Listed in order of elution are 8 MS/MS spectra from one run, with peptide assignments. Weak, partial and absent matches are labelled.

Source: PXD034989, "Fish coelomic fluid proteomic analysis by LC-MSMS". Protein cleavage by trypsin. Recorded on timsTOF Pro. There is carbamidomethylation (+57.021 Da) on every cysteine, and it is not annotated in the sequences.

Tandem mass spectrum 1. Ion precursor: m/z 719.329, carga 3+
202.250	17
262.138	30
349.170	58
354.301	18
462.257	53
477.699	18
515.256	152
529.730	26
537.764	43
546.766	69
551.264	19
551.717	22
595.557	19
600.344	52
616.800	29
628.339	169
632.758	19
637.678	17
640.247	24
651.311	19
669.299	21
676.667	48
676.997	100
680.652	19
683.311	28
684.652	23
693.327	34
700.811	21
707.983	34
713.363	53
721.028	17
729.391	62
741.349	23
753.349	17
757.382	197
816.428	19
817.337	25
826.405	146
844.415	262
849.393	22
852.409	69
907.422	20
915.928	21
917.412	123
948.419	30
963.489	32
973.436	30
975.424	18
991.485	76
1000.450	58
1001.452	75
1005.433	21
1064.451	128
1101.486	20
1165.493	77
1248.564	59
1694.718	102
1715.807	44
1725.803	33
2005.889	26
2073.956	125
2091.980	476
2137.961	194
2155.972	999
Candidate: RAETGLESFTM[Oxidation]GM[Oxidation]NHLSDK (confidence 99%)
Elemental formula: C88H142N26O33S2
From protein: Cathepsin propeptide inhibitor domain-containing protein (A0A674F6M3)
Location: 49-67
Measured neutral mass: 2154.965 Da
Annotated peaks: 2155.97 -> precursor | 844.42 -> b8 | 757.38 -> b7 | 628.34 -> b6 | 515.26 -> b5 | 826.41 -> b8-18 | 1064.45 -> y9 | 917.41 -> y8 | 1694.72 -> b15 | 1165.49 -> y10 | 991.49 -> b9 | 546.77 -> b10^2 | 729.39 -> a7 | 1248.56 -> y11-64 | 349.17 -> y3 | 1000.45 -> y18^2 | 462.26 -> y4 | 713.36 -> y6 | 600.34 -> a6 | 537.76 -> b10-18^2 | 963.49 -> a9 | 262.14 -> y2 | 1005.43 -> b18^2

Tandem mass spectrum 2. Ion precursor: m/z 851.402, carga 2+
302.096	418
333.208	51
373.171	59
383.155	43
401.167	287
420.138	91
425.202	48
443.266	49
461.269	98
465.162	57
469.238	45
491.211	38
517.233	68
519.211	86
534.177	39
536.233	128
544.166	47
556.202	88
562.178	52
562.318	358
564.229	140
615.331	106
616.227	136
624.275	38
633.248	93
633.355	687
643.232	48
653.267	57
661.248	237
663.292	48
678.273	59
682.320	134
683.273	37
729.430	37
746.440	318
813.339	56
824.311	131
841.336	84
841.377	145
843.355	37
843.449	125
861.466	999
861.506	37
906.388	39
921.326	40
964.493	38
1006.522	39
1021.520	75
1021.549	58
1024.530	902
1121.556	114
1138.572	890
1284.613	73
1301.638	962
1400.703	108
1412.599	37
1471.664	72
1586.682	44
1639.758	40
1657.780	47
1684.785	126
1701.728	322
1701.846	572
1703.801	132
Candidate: GDEVYNYDIATQSVK (confidence 99%)
Elemental formula: C74H112N18O28
From protein: Hemopexin (hpxb, A0A674EBN8)
Location: 175-189
Measured neutral mass: 1700.789 Da
Annotated peaks: 861.47 -> y8 | 1301.64 -> y11 | 1024.53 -> y9 | 1138.57 -> y10 | 633.36 -> y6 | 302.10 -> b3 | 562.32 -> y5 | 746.44 -> y7 | 401.17 -> b4 | 661.25 -> b6-17 | 564.23 -> b5 | 824.31 -> b7-17 | 536.23 -> a5 | 843.45 -> y8-18 | 1121.56 -> y10-17 | 1400.70 -> y12 | 461.27 -> y4 | 556.20 -> internal YNYD | 841.34 -> b7 | 1284.61 -> y11-17 | 373.17 -> a4 | 678.27 -> b6 | 813.34 -> a7 | 383.16 -> b4-18 | 1006.52 -> y9-18

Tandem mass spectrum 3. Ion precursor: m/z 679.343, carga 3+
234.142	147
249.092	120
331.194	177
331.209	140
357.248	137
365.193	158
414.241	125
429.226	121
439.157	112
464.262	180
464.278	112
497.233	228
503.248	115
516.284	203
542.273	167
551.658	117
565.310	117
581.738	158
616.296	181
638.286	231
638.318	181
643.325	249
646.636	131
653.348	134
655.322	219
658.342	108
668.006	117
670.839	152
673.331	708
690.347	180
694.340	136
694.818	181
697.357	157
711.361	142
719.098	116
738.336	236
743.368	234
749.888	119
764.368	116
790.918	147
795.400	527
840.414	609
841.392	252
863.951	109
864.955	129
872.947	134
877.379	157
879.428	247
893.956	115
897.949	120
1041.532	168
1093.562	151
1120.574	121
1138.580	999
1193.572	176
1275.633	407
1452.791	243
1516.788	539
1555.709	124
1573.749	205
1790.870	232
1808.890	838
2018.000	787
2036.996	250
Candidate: QVEYLQHPSLYVM[Oxidation]TPSK (confidence 99%)
Elemental formula: C92H142N22O28S
Measured neutral mass: 2035.007 Da
Annotated peaks: 1138.58 -> y10 | 1808.89 -> y15 | 673.33 -> precursor-18^3 | 840.41 -> y14^2 | 1516.79 -> y13 | 1275.63 -> y11 | 841.39 -> y7 | 743.37 -> b6-18 | 1790.87 -> y15-18 | 616.30 -> b5-17 | 638.32 -> y11^2 | 331.19 -> y3 | 1041.53 -> y9 | 542.27 -> internal YLQH | 670.84 -> b11-18^2 | 234.14 -> y2 | 414.24 -> y4-18 | 1120.57 -> y10-18 | 749.89 -> y13-18^2

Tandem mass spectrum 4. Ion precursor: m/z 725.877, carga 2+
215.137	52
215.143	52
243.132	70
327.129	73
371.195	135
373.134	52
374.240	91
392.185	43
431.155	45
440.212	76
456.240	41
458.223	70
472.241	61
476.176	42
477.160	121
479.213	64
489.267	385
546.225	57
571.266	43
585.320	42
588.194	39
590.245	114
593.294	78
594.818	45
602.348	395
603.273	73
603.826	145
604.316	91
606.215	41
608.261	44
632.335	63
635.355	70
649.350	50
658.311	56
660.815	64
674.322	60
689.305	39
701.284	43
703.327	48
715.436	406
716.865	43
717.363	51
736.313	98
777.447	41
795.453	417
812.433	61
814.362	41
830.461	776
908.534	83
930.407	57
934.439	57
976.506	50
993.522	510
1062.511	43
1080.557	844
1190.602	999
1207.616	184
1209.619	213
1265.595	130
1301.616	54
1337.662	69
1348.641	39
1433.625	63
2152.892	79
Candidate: LEQSYDLIDNLK (confidence 99%)
Elemental formula: C64H103N15O23
Measured neutral mass: 1449.739 Da
Annotated peaks: 1190.60 -> y10-18 | 1080.56 -> y9 | 830.46 -> y7 | 993.52 -> y8 | 715.44 -> y6 | 602.35 -> y5 | 489.27 -> y4 | 371.20 -> b3 | 736.31 -> b6 | 374.24 -> y3 | 440.21 -> b4-18 | 603.27 -> b5-18 | 243.13 -> b2 | 458.22 -> b4 | 1337.66 -> y11 | 660.82 -> y11-17^2 | 479.21 -> internal SYDL | 472.24 -> y4-17 | 215.14 -> a2 | 717.36 -> precursor-17^2 | 976.51 -> y8-17 | 716.87 -> precursor-18^2 | 585.32 -> y5-17

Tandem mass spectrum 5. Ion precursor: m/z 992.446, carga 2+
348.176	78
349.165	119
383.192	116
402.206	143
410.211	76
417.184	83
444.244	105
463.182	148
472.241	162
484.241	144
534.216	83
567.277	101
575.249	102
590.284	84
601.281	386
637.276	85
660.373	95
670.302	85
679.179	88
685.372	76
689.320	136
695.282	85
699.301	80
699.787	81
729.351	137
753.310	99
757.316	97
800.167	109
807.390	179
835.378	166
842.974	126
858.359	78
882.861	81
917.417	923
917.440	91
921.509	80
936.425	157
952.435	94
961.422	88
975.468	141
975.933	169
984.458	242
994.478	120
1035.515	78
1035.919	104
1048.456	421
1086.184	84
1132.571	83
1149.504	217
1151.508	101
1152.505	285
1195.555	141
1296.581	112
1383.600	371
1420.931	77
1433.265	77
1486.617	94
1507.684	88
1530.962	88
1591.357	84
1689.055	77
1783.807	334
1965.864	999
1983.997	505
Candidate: AETGLESFTMGM[Oxidation]NHLSDK (confidence 85%) / none of these (confidence 15%)
Elemental formula: C82H130N22O31S2
From protein: Cathepsin propeptide inhibitor domain-containing protein (A0A674F6M3)
Location: 50-67
Measured neutral mass: 1982.877 Da
Annotated peaks: 917.42 -> y8 | 1048.46 -> y9 | 601.28 -> b6 | 1383.60 -> y12 | 1783.81 -> y16 | 984.46 -> y9-64 | 1149.50 -> y10 | 807.39 -> a8 | 835.38 -> b8 | 472.24 -> b5 | 936.43 -> b9 | 349.17 -> y3 | 1296.58 -> y11 | 444.24 -> y4-18 | 575.25 -> y10^2 | 753.31 -> b14-17^2 | 670.30 -> b7-18

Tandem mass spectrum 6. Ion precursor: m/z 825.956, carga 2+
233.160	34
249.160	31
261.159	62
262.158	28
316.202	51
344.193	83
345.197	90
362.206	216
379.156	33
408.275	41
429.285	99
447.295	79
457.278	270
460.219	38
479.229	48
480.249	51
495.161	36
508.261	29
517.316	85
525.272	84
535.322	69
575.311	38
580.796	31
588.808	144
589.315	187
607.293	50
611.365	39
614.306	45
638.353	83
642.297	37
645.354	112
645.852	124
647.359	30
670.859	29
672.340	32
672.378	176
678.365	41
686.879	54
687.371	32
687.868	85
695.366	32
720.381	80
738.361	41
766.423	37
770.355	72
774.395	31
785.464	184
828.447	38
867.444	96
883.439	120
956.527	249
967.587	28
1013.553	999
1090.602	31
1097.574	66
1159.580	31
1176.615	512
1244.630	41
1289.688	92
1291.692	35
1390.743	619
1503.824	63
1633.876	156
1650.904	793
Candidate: FLTIYGGNLHQLFK (confidence 99%)
Elemental formula: C80H119N19O19
Measured neutral mass: 1649.897 Da
Annotated peaks: 1013.55 -> y9 | 1650.90 -> precursor | 1390.74 -> y12 | 1176.62 -> y10 | 457.28 -> b4-18 | 956.53 -> y8 | 362.21 -> b3 | 589.32 -> y10^2 isotope | 785.46 -> y6 | 672.38 -> y5 | 588.81 -> y10^2 | 645.85 -> y11^2 isotope | 645.35 -> y11^2 | 1289.69 -> y11 | 344.19 -> b3-18 | 638.35 -> b5 | 535.32 -> y4 | 1503.82 -> y13 | 261.16 -> b2 | 686.88 -> y12-18^2 | 614.31 -> b11-17^2 | 1244.63 -> b11 | 687.37 -> y12-17^2 | 695.37 -> b6 | 1159.58 -> y10-17 | 670.86 -> b12-17^2

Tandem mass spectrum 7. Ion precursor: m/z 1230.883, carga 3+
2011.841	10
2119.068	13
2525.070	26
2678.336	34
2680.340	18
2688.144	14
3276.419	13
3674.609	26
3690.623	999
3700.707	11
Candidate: GFGHSGVFTIYPAGTTSPIQVYCDMGCEDQPGGGK (confidence 60%) / none of these (confidence 40%)
Measured neutral mass: 3689.627 Da
Annotated peaks: 3690.62 -> precursor | 2525.07 -> y24 | 2688.14 -> y25 | 3276.42 -> b30

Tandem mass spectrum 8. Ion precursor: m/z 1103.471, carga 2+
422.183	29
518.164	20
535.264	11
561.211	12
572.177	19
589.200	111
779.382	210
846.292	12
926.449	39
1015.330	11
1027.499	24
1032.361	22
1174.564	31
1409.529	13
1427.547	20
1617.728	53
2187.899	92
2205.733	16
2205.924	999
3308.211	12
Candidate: CQNDAPCWFTFPFLCSR (confidence 99%)
Elemental formula: C98H136N26O27S3
Measured neutral mass: 2204.927 Da
Annotated peaks: 2205.92 -> precursor | 779.38 -> y6 | 589.20 -> b5 | 1617.73 -> y12 | 926.45 -> y7 | 1174.56 -> y9 | 422.18 -> y3 | 1027.50 -> y8 | 1032.36 -> b8 | 1427.55 -> b11 | 518.16 -> b4 | 572.18 -> b5-17 | 1409.53 -> b11-18 | 1015.33 -> b8-17 | 535.26 -> y4